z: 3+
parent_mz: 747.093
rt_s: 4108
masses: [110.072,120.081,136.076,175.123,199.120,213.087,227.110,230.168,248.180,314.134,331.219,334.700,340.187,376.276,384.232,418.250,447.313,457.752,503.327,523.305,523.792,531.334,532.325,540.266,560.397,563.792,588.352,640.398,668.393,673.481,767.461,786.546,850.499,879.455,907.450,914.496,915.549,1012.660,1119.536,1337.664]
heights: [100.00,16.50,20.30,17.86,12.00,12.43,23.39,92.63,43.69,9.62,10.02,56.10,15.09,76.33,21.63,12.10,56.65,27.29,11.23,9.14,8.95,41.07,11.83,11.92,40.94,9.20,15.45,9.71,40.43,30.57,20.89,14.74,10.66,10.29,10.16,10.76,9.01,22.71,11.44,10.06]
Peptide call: [TMT6plex]-TSIHVM[Oxidation]PDTPEILLAK[TMT6plex] (confidence 0.99)
PTMs: a TMT 6/10/11-plex tag on the N-terminus, oxidation on M6 and a TMT 6/10/11-plex tag on K16 | Chemical formula: C95[13C]8H173N21[15N]2O29S | Bonds covered: 12 of 15 | Protein: Nebulin (NEB, F6U1P4)
Assigned peaks: 110.072 -> immonium H, 230.168 -> whole tag, 376.276 -> y1, 447.313 -> y2, 334.700 -> b4^2+, 531.334 -> b3, 560.397 -> y3, 668.393 -> b4, 673.481 -> y4, 457.752 -> b6^2+, 1012.660 -> y7, 384.232 -> b5^2+, 767.461 -> b5, 340.187 -> int(PEI), 213.087 -> int(PD), 418.250 -> b2, 914.496 -> b6, 850.499 -> b6-64, 331.219 -> b1, 640.398 -> a4, 314.134 -> int(PDT), 563.792 -> b8^2+

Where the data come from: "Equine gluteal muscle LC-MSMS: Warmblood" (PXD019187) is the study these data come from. The biological material was derived from Equus caballus. Enzymatic digestion was performed using trypsin. Acquisition was done on Q Exactive HF.